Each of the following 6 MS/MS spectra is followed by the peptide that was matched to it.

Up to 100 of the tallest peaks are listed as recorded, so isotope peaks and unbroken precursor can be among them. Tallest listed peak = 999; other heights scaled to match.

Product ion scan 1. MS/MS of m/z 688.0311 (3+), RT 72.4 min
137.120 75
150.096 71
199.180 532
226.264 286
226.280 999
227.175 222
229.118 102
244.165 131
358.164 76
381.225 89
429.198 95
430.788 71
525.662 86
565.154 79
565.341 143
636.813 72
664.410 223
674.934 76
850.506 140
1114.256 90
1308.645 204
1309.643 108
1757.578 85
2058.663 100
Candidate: LIVEEAVNDDNSVVALHPK
Assignment confidence: probable
Fragment annotation: {"199.180": "a2", "664.410": "y6", "227.175": "b2", "1308.645": "y12", "565.341": "y5", "850.506": "y8", "244.165": "y2", "1309.643": "y12 isotope", "229.118": "int. VE", "429.198": "int. VEEA", "381.225": "y3"}

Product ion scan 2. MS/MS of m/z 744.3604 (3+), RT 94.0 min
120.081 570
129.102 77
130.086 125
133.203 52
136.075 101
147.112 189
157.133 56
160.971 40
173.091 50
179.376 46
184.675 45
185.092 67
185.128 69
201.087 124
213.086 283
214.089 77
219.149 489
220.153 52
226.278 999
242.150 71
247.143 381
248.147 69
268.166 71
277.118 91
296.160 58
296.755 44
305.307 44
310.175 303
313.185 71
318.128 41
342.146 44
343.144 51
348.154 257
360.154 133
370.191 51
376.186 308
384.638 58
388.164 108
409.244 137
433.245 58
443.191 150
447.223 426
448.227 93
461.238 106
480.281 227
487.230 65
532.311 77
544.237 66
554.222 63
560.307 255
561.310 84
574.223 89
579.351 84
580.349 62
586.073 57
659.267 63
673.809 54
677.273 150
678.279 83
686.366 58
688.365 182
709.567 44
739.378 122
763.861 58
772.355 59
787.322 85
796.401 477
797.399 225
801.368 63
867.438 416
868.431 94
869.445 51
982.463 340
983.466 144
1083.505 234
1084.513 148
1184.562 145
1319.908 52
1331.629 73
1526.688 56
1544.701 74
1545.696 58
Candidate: VFEAIQPDFTTDAGC(cam)VAVYK
Assignment confidence: confident
Fragment annotation: {"120.081": "imm. F", "219.149": "a2", "796.401": "y7", "447.223": "b4", "867.438": "y8", "247.143": "b2", "982.463": "y9", "376.186": "b3", "310.175": "y2", "213.086": "int. PD", "348.154": "int. FEA", "560.307": "b5", "1083.505": "y10", "480.281": "y4", "797.399": "y7 isotope", "147.112": "y1", "688.365": "b6", "677.273": "int. PDFTTD", "1084.513": "y10 isotope", "1184.562": "y11", "983.466": "y9 isotope", "409.244": "y3", "360.154": "int. PDF", "130.086": "y1-NH3", "201.087": "int. EA", "739.378": "y6", "388.164": "int. AGC(cam)V", "461.238": "int. FEAI", "136.075": "imm. Y", "448.227": "b4 isotope", "277.118": "int. FE", "561.310": "b5 isotope", "579.351": "y5", "678.279": "int. PDFTTD isotope", "129.102": "y1-H2O", "214.089": "int. PD isotope", "532.311": "a5", "1331.629": "y12", "313.185": "int. AIQ", "242.150": "int. IQ", "248.147": "b2 isotope", "185.128": "int. AI", "185.092": "int. PD-CO", "580.349": "y5 isotope", "772.355": "y14++", "433.245": "int. VAVY", "157.133": "int. AI-CO", "1526.688": "y14-NH3", "220.153": "a2 isotope", "370.191": "y6++", "173.091": "int. EA-CO", "318.128": "int. TTD"}

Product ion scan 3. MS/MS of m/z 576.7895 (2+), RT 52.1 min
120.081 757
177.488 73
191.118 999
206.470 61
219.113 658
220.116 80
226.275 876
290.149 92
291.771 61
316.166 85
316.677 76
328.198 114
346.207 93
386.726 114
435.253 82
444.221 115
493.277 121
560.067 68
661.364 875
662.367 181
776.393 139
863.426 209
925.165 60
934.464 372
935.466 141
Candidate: AFASDPAFQAK
Assignment confidence: confident
Fragment annotation: {"191.118": "a2", "661.364": "y6", "120.081": "imm. F", "219.113": "b2", "934.464": "y9", "863.426": "y8", "662.367": "y6 isotope", "935.466": "y9 isotope", "776.393": "y7", "493.277": "y4", "444.221": "int. PAFQ", "328.198": "y3-H2O", "346.207": "y3", "290.149": "b3", "316.166": "int. PAF", "220.116": "b2 isotope"}

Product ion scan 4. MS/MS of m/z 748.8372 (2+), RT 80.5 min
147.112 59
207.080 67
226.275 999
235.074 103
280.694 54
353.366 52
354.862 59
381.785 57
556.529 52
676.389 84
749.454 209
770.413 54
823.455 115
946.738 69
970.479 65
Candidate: M(ox)SEYM(ox)FSLDTIK
Assignment confidence: probable
Fragment annotation: {"823.455": "y7", "235.074": "b2", "676.389": "y6", "207.080": "a2", "970.479": "y8", "147.112": "y1"}

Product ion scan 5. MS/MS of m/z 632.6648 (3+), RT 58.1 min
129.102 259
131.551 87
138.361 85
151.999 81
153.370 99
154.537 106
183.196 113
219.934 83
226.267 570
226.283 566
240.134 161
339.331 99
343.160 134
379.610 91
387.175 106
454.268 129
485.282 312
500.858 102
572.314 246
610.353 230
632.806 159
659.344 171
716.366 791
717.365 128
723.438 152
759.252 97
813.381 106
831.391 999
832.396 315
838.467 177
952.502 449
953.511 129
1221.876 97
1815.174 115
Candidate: KEPVGVIDNIDGSSPNVR
Assignment confidence: confident
Fragment annotation: {"831.391": "y8", "716.366": "y7", "952.502": "b9", "832.396": "y8 isotope", "485.282": "y4", "572.314": "y5", "610.353": "b6", "838.467": "b8", "659.344": "y6", "240.134": "b2-H2O", "723.438": "b7", "343.160": "int. IDN", "953.511": "b9 isotope", "454.268": "b4", "717.365": "y7 isotope", "813.381": "y8-H2O"}

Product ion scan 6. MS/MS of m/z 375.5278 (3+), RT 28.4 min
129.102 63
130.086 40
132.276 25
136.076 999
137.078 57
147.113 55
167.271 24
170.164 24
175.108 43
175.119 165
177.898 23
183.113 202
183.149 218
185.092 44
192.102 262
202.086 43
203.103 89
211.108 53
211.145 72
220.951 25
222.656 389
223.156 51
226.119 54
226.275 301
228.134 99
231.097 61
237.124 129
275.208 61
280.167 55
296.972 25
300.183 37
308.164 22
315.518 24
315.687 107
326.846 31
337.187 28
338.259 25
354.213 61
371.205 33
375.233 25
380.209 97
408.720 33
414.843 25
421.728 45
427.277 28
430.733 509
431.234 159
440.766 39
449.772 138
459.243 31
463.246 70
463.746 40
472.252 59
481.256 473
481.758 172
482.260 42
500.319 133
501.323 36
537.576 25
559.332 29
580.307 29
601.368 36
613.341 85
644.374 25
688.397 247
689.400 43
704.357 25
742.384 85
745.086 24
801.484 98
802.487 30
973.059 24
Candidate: YTTEADLRR
Assignment confidence: confident
Fragment annotation: {"136.076": "imm. Y", "430.733": "y7++", "481.256": "y8++", "222.656": "y3++", "481.758": "y8++ isotope", "175.119": "y1", "431.234": "y7++ isotope", "237.124": "a2", "315.687": "y5++", "380.209": "y6++", "203.103": "int. TT", "613.341": "y5-NH3", "742.384": "y6-NH3", "231.097": "int. TE", "472.252": "y8-H2O++", "137.078": "imm. Y isotope", "280.167": "y4++", "223.156": "y3++ isotope", "421.728": "y7-H2O++", "185.092": "int. TT-H2O", "175.108": "int. TT-CO", "482.260": "y8++ 2nd isotope", "371.205": "y6-H2O++", "559.332": "y4", "427.277": "y3-NH3"}

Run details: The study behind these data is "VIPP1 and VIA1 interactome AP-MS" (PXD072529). Organisms in this study: Synechocystis sp. PCC 6803 and Chlamydomonas reinhardtii. Recorded for this sample: extract: co-immunoprecipitation eluate, in-gel trypsin digest. The peptides result from digestion with trypsin. MS/MS fragmentation: HCD.